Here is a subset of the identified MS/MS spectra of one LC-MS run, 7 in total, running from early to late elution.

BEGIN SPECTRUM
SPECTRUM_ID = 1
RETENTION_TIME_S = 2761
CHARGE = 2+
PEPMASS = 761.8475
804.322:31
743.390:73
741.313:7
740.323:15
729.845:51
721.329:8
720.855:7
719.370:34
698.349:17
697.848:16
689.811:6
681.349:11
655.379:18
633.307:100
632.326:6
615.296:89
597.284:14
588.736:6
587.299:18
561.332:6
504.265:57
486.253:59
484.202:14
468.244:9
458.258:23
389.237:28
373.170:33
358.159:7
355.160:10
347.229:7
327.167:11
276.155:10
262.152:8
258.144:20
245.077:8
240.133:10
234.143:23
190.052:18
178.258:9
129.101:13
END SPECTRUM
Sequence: (+42.01)-M(+15.99)EQNKDPQM(+15.99)ISK
Assignment confidence: 0.90
Elemental formula: C61H103N17O24S2
Calculated monoisotopic mass: 1521.6803 Da
Assignments: y2 (234.143) | y3 (347.229) | y6 (719.370) | b1 (190.052) | b6 (804.322) | b9(2+) (588.736) | y1-H2O (129.101) | y6-CH4SO (655.379) | b6-CH4SO (740.323) | prec-CH4SO(2+) (729.845)

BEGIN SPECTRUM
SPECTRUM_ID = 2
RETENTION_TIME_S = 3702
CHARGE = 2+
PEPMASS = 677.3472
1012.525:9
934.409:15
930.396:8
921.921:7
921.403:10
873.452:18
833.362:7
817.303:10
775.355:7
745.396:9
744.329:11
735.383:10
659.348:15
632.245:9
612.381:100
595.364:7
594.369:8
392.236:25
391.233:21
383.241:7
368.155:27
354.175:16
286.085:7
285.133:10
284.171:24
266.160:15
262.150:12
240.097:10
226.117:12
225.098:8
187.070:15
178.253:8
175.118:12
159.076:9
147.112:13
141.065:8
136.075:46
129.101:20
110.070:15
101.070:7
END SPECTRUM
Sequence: (-17.03)-QQQLQQNQISR
Assignment confidence: 0.90
Elemental formula: C55H92N20O20
Calculated monoisotopic mass: 1352.6797 Da
Assignments: y1 (175.118) | y2 (262.150) | y6 (745.396) | y7 (873.452) | b2 (240.097) | b3 (368.155) | imm Q (101.070)

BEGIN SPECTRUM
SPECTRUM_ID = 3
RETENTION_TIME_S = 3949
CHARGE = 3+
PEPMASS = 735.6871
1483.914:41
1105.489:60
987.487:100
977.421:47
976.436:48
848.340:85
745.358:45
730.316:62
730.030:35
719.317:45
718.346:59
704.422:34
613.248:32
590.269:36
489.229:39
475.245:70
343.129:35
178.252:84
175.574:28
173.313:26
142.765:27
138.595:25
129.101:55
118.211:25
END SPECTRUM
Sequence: KGESQTNIEIEKEEDWNR
Assignment confidence: 0.90
Elemental formula: C92H145N27O36
Calculated monoisotopic mass: 2204.0346 Da
Assignments: y3 (475.245) | y4 (590.269) | y5 (719.317) | y6 (848.340) | y7 (976.436) | y8 (1105.489) | b7 (745.358) | b9 (987.487)

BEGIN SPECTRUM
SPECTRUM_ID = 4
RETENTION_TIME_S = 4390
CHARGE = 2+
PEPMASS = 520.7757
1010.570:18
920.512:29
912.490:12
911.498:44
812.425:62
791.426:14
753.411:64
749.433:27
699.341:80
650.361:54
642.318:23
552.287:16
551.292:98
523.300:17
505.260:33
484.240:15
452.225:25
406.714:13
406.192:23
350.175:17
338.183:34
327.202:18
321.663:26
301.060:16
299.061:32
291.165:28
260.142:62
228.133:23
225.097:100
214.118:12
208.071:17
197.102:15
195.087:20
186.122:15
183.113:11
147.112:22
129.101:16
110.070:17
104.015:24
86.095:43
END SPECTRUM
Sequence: C[+71.0371]LGLVYSSK
Assignment confidence: 0.90
Assignments: y1 (147.112) | y4 (484.240) | y7 (753.411) | y1-H2O (129.101) | a2 (260.142) | imm L/I (86.095)

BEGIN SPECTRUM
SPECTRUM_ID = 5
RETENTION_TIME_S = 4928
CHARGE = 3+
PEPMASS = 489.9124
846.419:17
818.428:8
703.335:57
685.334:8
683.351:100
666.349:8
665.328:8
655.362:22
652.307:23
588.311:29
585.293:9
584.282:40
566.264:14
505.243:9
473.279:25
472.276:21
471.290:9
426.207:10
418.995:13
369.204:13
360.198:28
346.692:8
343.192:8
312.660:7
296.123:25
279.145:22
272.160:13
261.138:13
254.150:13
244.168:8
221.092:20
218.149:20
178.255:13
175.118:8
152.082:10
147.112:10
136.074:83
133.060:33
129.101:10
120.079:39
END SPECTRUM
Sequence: FNKDFIDDLNAR
Assignment confidence: 0.99
Elemental formula: C65H98N18O21
Calculated monoisotopic mass: 1466.7154 Da
Assignments: y1 (175.118) | y3 (360.198) | y4 (473.279) | y5 (588.311) | y6 (703.335) | b4 (505.243) | b5 (652.307) | y6-H2O (685.334) | imm F (120.079)

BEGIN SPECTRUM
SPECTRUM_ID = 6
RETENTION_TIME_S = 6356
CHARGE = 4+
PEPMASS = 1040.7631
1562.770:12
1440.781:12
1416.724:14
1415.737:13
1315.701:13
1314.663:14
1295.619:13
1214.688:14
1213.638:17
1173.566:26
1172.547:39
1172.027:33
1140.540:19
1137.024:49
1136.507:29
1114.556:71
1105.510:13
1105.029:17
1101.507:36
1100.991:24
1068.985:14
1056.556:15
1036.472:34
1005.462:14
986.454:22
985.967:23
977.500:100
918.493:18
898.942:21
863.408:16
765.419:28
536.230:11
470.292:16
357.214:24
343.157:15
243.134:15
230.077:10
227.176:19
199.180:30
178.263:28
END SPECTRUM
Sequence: IISGVYEGVTTIELDNLAAETC[+71.0371]AYM[+15.9949]TTVHPDYATLAAR
Assignment confidence: 0.90
Assignments: y7 (765.419) | y9 (977.500) | y10 (1114.556) | y11 (1213.638) | y12 (1314.663) | y13 (1415.737) | y14 (1562.770) | y15(2+) (863.408) | y16(2+) (898.942) | y17(2+) (985.967) | y18(2+) (1036.472) | y19(2+) (1100.991) | y20(2+) (1136.507) | y21(2+) (1172.027) | b2 (227.176) | b5 (470.292) | b9 (918.493) | a2 (199.180) | internal DN (230.077) | internal IE (243.134) | internal LDN (343.157) | internal ISGV (357.214)

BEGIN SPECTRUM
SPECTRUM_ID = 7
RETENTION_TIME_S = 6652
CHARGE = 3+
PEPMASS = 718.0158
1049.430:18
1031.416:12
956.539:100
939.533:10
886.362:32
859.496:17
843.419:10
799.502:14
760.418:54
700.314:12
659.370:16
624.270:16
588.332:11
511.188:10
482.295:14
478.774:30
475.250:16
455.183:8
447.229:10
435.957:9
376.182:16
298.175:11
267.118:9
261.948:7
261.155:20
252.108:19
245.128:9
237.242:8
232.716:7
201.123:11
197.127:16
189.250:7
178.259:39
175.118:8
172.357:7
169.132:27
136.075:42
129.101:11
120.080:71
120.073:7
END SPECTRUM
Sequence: M(+15.99)FTDLFDYFPVTALVDNK
Assignment confidence: 0.99
Elemental formula: C101H146N20O30S
Calculated monoisotopic mass: 2151.0234 Da
Assignments: y2 (261.155) | y3 (376.182) | y4 (475.250) | y5 (588.332) | y6 (659.370) | y7 (760.418) | y9 (956.539) | y9(2+) (478.774) | b4 (511.188) | b5 (624.270) | b7 (886.362) | b8 (1049.430) | y1-H2O (129.101) | b8-H2O (1031.416) | a2 (267.118) | internal PV-CO (169.132) | internal PV (197.127) | internal VT (201.123) | internal FP (245.128) | internal PVT (298.175) | internal PVTAL (482.295) | imm F (120.080) | imm Y (136.075)

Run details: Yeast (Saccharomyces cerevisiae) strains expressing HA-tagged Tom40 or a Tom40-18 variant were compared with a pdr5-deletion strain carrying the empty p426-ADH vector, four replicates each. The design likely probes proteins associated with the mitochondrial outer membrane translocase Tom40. Recorded for this sample: organism: Saccharomyces cerevisiae. Digestion of the proteins employed trypsin. Fragmentation | HCD.